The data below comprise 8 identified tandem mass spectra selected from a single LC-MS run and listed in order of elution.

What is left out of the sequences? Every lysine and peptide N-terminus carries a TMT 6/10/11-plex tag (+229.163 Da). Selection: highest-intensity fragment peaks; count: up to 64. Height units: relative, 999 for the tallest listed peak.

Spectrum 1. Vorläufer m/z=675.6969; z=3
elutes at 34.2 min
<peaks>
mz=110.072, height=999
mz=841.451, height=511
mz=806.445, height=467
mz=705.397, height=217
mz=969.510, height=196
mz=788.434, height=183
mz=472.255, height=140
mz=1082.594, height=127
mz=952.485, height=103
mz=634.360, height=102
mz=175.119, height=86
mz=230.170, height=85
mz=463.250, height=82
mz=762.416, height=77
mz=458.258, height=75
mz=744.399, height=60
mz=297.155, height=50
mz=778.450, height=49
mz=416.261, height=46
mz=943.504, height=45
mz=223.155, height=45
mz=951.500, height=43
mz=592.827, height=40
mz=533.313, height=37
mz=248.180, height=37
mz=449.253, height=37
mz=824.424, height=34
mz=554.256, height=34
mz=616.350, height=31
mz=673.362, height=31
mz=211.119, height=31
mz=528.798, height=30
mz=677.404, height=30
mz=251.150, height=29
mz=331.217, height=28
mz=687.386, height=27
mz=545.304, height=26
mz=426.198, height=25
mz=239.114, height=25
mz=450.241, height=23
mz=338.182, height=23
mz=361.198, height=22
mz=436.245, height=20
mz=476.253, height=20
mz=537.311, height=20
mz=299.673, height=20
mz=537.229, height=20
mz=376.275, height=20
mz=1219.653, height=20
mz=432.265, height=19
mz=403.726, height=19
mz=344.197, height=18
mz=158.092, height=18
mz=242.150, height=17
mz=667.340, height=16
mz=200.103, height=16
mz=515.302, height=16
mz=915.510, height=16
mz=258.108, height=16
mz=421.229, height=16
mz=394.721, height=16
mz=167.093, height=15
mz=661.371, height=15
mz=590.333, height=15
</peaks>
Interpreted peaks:
| m/z | ion |
|---|---|
| 175.119 | y1 |
| 416.261 | y3 |
| 545.304 | y4 |
| 673.362 | y5 |
| 744.399 | y6 |
| 841.451 | y7 |
| 421.229 | y7²⁺ |
| 969.510 | y8 |
| 1082.594 | y9 |
| 1219.653 | y10 |
| 331.217 | b1 |
| 432.265 | b2 |
| 533.313 | b3 |
| 634.360 | b4 |
| 705.397 | b5 |
| 806.445 | b6 |
| 943.504 | b7 |
| 472.255 | b7²⁺ |
| 528.798 | b8²⁺ |
| 592.827 | b9²⁺ |
| 158.092 | y1-NH3 |
| 824.424 | y7-NH3 |
| 951.500 | y8-H2O |
| 952.485 | y8-NH3 |
| 476.253 | y8-H2O²⁺ |
| 515.302 | b3-H2O |
| 616.350 | b4-H2O |
| 687.386 | b5-H2O |
| 788.434 | b6-H2O |
| 463.250 | b7-H2O²⁺ |
| 677.404 | a5 |
| 778.450 | a6 |
| 915.510 | a7 |
| 200.103 | int(AQ) |
| 211.119 | int(TH-CO) |
| 223.155 | int(HI-CO) |
| 239.114 | int(TH) |
| 242.150 | int(IQ) |
| 251.150 | int(HI) |
| 258.108 | int(QE) |
| 297.155 | int(QPA) |
| 426.198 | int(PAQE) |
| 554.256 | int(PAQEQ) |
| 667.340 | int(PAQEQI) |
| 110.072 | imm. H |
| 230.170 | intact tag |
Best match: TTTTATHIQPAQEQIR (almost certain)
Monoisotopic mass: 2024.0854 Da

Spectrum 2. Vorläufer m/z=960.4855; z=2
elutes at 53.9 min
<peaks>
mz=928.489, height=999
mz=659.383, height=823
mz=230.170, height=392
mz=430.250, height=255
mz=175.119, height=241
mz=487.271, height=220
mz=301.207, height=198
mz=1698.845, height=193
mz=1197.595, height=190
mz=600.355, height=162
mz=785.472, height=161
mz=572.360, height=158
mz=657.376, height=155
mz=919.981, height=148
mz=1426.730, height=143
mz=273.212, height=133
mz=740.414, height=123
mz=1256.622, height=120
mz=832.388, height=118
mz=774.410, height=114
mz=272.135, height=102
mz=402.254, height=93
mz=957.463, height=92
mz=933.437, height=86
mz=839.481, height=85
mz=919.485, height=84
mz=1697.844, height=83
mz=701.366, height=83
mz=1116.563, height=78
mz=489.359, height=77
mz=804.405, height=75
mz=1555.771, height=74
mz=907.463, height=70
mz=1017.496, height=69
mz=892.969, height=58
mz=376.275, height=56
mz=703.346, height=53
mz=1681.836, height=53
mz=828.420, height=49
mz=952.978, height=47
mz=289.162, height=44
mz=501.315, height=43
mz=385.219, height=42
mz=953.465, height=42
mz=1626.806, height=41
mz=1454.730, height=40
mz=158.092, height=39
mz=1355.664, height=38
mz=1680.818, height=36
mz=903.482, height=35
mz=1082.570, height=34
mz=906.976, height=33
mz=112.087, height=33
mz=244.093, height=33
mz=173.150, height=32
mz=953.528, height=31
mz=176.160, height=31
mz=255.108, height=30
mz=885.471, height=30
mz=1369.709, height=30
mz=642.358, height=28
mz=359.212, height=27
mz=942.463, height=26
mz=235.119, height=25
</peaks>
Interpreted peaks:
| m/z | ion |
|---|---|
| 175.119 | y1 |
| 289.162 | y2 |
| 501.315 | y4 |
| 659.383 | y6 |
| 774.410 | y7 |
| 1017.496 | y9 |
| 1116.563 | y10 |
| 301.207 | b1 |
| 430.250 | b2 |
| 487.271 | b3 |
| 600.355 | b4 |
| 657.376 | b5 |
| 804.405 | b6 |
| 903.482 | b7 |
| 158.092 | y1-NH3 |
| 272.135 | y2-NH3 |
| 385.219 | y3-NH3 |
| 642.358 | y6-NH3 |
| 1256.622 | y12-CH4SO |
| 1369.709 | y13-CH4SO |
| 1426.730 | y14-CH4SO |
| 1555.771 | y15-CH4SO |
| 740.414 | b6-CH4SO |
| 839.481 | b7-CH4SO |
| 885.471 | b7-H2O |
| 953.528 | b8-CH4SO |
| 1082.570 | b9-CH4SO |
| 1197.595 | b10-CH4SO |
| 1355.664 | b12-CH4SO |
| 1454.730 | b13-CH4SO |
| 273.212 | a1 |
| 572.360 | a4 |
| 928.489 | p-CH4SO²⁺ |
| 244.093 | int(NE) |
| 112.087 | imm. R-NH3 |
| 230.170 | intact tag |
Best match: AEGLGM[+15.9949]VNEDGTVINR (almost certain)
Monoisotopic mass: 1918.9621 Da

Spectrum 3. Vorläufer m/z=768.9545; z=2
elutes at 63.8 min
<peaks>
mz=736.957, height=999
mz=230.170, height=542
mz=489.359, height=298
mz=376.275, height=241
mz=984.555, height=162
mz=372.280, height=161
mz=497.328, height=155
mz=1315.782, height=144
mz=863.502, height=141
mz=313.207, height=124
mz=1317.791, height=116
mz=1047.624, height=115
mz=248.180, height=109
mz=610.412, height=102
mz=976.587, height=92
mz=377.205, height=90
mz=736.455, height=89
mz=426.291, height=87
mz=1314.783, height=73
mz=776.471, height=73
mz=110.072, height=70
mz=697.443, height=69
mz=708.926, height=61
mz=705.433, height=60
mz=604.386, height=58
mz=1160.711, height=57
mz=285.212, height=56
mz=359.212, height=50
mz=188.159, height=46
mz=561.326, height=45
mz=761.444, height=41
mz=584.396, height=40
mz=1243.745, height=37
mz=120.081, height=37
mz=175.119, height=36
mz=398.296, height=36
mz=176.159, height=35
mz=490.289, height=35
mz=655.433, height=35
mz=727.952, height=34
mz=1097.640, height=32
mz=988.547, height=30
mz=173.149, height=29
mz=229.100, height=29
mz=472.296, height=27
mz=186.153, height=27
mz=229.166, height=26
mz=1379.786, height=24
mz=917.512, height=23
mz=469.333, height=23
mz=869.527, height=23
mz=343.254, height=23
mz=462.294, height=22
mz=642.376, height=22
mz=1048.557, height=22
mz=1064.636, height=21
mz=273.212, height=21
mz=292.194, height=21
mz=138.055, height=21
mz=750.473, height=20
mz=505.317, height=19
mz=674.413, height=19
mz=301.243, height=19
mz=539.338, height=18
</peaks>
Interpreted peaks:
| m/z | ion |
|---|---|
| 376.275 | y1 |
| 489.359 | y2 |
| 604.386 | y3 |
| 705.433 | y4 |
| 776.471 | y5 |
| 863.502 | y6 |
| 976.587 | y7 |
| 1047.624 | y8 |
| 1160.711 | y9 |
| 377.205 | b1 |
| 490.289 | b2 |
| 561.326 | b3 |
| 674.413 | b4 |
| 761.444 | b5 |
| 1048.557 | b8 |
| 426.291 | b2-CH4SO |
| 497.328 | b3-CH4SO |
| 610.412 | b4-CH4SO |
| 697.443 | b5-CH4SO |
| 869.527 | b7-CH4SO |
| 984.555 | b8-CH4SO |
| 1097.640 | b9-CH4SO |
| 462.294 | a2 |
| 736.957 | p-CH4SO²⁺ |
| 230.170 | intact tag |
Best match: M[+15.9949]IALSATDLK (almost certain)
Monoisotopic mass: 1535.8999 Da

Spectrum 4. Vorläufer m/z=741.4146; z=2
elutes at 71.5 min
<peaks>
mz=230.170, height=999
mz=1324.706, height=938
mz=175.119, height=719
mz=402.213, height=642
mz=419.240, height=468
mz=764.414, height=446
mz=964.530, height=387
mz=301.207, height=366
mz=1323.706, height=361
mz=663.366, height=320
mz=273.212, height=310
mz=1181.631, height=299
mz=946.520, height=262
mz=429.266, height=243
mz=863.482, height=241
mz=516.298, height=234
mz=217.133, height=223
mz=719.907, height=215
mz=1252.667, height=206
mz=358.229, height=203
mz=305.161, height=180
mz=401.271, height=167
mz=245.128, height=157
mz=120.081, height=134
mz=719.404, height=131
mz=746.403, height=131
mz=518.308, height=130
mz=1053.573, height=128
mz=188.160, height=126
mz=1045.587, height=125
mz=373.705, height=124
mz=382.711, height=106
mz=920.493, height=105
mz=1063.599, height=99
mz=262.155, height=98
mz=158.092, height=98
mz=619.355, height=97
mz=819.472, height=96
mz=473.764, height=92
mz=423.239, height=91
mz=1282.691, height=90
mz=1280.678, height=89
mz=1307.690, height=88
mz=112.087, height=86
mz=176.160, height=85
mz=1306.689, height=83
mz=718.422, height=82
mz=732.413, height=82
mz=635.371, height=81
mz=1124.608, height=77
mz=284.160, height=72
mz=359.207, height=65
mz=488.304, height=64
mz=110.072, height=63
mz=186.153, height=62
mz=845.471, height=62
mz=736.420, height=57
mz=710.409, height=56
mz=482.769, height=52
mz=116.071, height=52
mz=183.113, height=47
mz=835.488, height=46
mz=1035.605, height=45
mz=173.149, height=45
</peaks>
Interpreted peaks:
| m/z | ion |
|---|---|
| 175.119 | y1 |
| 419.240 | y3 |
| 518.308 | y4 |
| 619.355 | y5 |
| 718.422 | y6 |
| 819.472 | y7 |
| 1053.573 | y9 |
| 1124.608 | y10 |
| 1181.631 | y11 |
| 301.207 | b1 |
| 358.229 | b2 |
| 429.266 | b3 |
| 516.298 | b4 |
| 663.366 | b5 |
| 764.414 | b6 |
| 863.482 | b7 |
| 964.530 | b8 |
| 1063.599 | b9 |
| 158.092 | y1-NH3 |
| 305.161 | y2-NH3 |
| 402.213 | y3-NH3 |
| 746.403 | b6-H2O |
| 845.471 | b7-H2O |
| 946.520 | b8-H2O |
| 1045.587 | b9-H2O |
| 273.212 | a1 |
| 401.271 | a3 |
| 488.304 | a4 |
| 635.371 | a5 |
| 736.420 | a6 |
| 835.488 | a7 |
| 1035.605 | a9 |
| 732.413 | p-H2O²⁺ |
| 217.133 | int(PF-CO) |
| 245.128 | int(PF) |
| 112.087 | imm. R-NH3 |
| 120.081 | imm. F |
| 230.170 | intact tag |
Best match: AGASFTVTVPFR (almost certain)
Monoisotopic mass: 1480.8241 Da

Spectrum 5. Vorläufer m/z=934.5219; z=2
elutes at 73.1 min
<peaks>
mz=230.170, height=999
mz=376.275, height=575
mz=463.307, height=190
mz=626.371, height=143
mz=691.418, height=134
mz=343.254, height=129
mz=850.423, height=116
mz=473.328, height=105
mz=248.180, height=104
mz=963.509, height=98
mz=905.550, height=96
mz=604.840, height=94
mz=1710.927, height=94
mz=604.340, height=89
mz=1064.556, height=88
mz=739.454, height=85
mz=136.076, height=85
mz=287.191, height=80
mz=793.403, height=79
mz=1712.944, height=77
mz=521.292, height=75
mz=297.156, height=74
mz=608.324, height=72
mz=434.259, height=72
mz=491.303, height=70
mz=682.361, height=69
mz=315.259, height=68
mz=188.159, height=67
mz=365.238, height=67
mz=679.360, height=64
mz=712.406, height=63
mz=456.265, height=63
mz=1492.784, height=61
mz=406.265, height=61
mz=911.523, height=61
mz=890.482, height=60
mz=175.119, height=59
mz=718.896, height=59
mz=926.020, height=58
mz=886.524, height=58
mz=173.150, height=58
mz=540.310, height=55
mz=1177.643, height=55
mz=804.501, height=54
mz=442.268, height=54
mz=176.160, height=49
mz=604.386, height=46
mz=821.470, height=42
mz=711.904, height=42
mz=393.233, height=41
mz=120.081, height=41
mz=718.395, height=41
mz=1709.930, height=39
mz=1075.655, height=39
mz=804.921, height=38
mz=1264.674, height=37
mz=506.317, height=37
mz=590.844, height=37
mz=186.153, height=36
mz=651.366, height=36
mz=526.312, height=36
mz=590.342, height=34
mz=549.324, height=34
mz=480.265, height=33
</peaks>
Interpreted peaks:
| m/z | ion |
|---|---|
| 376.275 | y1 |
| 491.303 | y2 |
| 604.386 | y3 |
| 691.418 | y4 |
| 804.501 | y5 |
| 905.550 | y6 |
| 1075.655 | y8 |
| 287.191 | b1 |
| 434.259 | b2 |
| 521.292 | b3 |
| 608.324 | b4 |
| 679.360 | b5 |
| 793.403 | b6 |
| 850.423 | b7 |
| 963.509 | b8 |
| 1064.556 | b9 |
| 1177.643 | b10 |
| 1264.674 | b11 |
| 1492.784 | b13 |
| 406.265 | a2 |
| 651.366 | a5 |
| 926.020 | p-NH3²⁺ |
| 120.081 | imm. F |
| 230.170 | intact tag |
Best match: GFSSANGITISLDK (almost certain)
Monoisotopic mass: 1867.0457 Da

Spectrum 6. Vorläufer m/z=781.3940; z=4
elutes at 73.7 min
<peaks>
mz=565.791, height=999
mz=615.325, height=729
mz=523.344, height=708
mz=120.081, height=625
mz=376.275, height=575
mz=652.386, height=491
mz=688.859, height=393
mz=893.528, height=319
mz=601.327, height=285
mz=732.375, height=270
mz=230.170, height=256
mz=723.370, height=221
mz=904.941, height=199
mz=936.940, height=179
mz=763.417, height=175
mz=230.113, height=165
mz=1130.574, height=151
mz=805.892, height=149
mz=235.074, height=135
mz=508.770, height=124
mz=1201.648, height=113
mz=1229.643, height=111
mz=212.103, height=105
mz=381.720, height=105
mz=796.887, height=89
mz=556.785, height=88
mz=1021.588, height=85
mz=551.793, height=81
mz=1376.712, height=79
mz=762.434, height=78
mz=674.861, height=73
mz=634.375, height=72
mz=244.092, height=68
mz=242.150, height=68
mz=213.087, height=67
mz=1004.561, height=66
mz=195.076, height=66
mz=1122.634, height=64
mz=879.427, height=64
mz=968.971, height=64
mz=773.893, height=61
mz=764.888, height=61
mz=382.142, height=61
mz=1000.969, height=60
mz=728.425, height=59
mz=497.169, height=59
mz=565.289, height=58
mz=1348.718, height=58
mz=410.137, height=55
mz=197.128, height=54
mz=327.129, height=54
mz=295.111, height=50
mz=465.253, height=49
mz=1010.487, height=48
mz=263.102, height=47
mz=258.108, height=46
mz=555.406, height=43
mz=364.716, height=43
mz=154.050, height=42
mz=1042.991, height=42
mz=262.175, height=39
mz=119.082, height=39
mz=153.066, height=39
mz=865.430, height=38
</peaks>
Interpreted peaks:
| m/z | ion |
|---|---|
| 376.275 | y1 |
| 523.344 | y2 |
| 262.175 | y2²⁺ |
| 652.386 | y3 |
| 893.528 | y5 |
| 1021.588 | y6 |
| 1122.634 | y7 |
| 728.425 | b5 |
| 364.716 | b5²⁺ |
| 465.253 | b8²⁺ |
| 508.770 | b9²⁺ |
| 1130.574 | b10 |
| 565.791 | b10²⁺ |
| 1229.643 | b11 |
| 615.325 | b11²⁺ |
| 1376.712 | b12 |
| 688.859 | b12²⁺ |
| 732.375 | b13²⁺ |
| 805.892 | b14²⁺ |
| 879.427 | b15²⁺ |
| 936.940 | b16²⁺ |
| 1000.969 | b17²⁺ |
| 634.375 | y3-H2O |
| 762.434 | y4-H2O |
| 763.417 | y4-NH3 |
| 381.720 | y4-H2O²⁺ |
| 1004.561 | y6-NH3 |
| 556.785 | b10-H2O²⁺ |
| 723.370 | b13-H2O²⁺ |
| 796.887 | b14-H2O²⁺ |
| 1201.648 | a11 |
| 1348.718 | a12 |
| 212.103 | int(QT-H2O) |
| 230.113 | int(QT) |
| 235.074 | int(SM[+15.9949]) |
| 242.150 | int(QI) |
| 244.092 | int(DQ) |
| 258.108 | int(QE) |
| 263.102 | int(FD) |
| 295.111 | int(M[+15.9949]F) |
| 382.142 | int(FSM[+15.9949]) |
| 410.137 | int(M[+15.9949]FD) |
| 497.169 | int(SM[+15.9949]FD) |
| 120.081 | imm. F |
| 230.170 | intact tag |
Best match: RAAAEGGSSNVFSM[+15.9949]FDQTQIQEFK (almost certain)
Monoisotopic mass: 3121.5544 Da

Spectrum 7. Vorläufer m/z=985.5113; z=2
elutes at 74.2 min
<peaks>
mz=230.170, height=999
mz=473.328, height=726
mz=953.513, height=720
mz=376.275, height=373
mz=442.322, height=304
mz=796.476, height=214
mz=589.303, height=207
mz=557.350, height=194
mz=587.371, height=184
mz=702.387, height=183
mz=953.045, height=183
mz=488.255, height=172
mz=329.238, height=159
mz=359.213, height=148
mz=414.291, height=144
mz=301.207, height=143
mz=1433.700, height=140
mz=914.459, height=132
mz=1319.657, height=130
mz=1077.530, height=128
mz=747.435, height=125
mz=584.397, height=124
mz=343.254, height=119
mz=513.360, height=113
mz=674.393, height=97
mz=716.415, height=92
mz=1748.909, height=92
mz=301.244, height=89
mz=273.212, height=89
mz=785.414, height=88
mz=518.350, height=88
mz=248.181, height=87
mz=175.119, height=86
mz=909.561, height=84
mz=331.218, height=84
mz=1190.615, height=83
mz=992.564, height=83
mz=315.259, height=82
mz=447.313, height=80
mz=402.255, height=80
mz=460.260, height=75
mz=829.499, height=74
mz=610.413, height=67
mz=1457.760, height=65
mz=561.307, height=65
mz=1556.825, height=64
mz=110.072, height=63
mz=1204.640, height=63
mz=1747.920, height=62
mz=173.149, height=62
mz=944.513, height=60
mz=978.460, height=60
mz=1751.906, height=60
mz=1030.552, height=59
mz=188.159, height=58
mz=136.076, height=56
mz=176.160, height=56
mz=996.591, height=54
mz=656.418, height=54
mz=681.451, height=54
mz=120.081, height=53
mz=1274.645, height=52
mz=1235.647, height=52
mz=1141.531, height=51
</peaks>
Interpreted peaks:
| m/z | ion |
|---|---|
| 376.275 | y1 |
| 473.328 | y2 |
| 587.371 | y3 |
| 716.415 | y4 |
| 829.499 | y5 |
| 992.564 | y6 |
| 561.307 | y7²⁺ |
| 359.213 | b1 |
| 488.255 | b2 |
| 589.303 | b3 |
| 702.387 | b4 |
| 978.460 | b6 |
| 1141.531 | b7 |
| 1204.640 | y8-CH4SO |
| 1077.530 | b7-CH4SO |
| 1190.615 | b8-CH4SO |
| 1319.657 | b9-CH4SO |
| 1433.700 | b10-CH4SO |
| 331.218 | a1 |
| 460.260 | a2 |
| 674.393 | a4 |
| 953.513 | p-CH4SO²⁺ |
| 136.076 | imm. Y |
| 230.170 | intact tag |
Best match: EETLM[+15.9949]EYLENPK (almost certain)
Monoisotopic mass: 1969.0120 Da

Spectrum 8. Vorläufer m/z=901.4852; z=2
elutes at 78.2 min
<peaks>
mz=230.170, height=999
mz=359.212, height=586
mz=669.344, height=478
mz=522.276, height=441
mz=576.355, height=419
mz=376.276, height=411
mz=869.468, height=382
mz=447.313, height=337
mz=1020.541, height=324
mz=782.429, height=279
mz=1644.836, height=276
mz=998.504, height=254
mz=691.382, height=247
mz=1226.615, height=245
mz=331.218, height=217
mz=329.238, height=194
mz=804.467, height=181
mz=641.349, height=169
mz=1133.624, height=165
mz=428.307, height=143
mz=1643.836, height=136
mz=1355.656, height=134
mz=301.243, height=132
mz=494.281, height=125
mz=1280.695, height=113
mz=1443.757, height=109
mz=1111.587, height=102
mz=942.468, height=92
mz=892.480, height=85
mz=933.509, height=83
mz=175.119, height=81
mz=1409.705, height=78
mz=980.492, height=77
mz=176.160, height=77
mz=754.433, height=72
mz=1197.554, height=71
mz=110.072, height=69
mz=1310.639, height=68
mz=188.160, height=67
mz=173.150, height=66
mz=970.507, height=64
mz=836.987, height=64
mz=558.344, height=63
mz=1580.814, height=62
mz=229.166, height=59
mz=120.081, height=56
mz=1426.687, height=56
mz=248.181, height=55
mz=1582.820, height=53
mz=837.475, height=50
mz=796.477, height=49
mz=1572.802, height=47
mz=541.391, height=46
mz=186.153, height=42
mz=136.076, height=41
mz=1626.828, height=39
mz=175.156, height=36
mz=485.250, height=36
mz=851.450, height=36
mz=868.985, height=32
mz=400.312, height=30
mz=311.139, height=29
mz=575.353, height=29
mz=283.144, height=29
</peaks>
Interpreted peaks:
| m/z | ion |
|---|---|
| 376.276 | y1 |
| 447.313 | y2 |
| 576.355 | y3 |
| 691.382 | y4 |
| 804.467 | y5 |
| 933.509 | y6 |
| 1020.541 | y7 |
| 1133.624 | y8 |
| 1280.695 | y9 |
| 1443.757 | y10 |
| 359.212 | b1 |
| 522.276 | b2 |
| 669.344 | b3 |
| 782.429 | b4 |
| 869.468 | b5 |
| 998.504 | b6 |
| 1111.587 | b7 |
| 1226.615 | b8 |
| 1355.656 | b9 |
| 1426.687 | b10 |
| 558.344 | y3-H2O |
| 851.450 | b5-H2O |
| 980.492 | b6-H2O |
| 331.218 | a1 |
| 494.281 | a2 |
| 641.349 | a3 |
| 754.433 | a4 |
| 970.507 | a6 |
| 892.480 | p-H2O²⁺ |
| 283.144 | int(YF-CO) |
| 311.139 | int(YF) |
| 120.081 | imm. F |
| 136.076 | imm. Y |
| 230.170 | intact tag |
Best match: EYFLSEIDEAK (almost certain)
Monoisotopic mass: 1800.9551 Da

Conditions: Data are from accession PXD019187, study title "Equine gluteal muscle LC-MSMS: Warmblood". The origin of the sample is Equus caballus. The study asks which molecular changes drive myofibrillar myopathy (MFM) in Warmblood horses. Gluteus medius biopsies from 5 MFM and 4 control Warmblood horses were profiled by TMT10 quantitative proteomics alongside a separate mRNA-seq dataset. Sample conditions: strain: Warmblood; material: gluteus medius muscle; mixed groups: myofibrillar myopathy and control horses in one TMT10 set; extract: RIPA buffer protein extract, tryptic peptides. Cleaved with trypsin. The spectra were recorded on Q Exactive HF.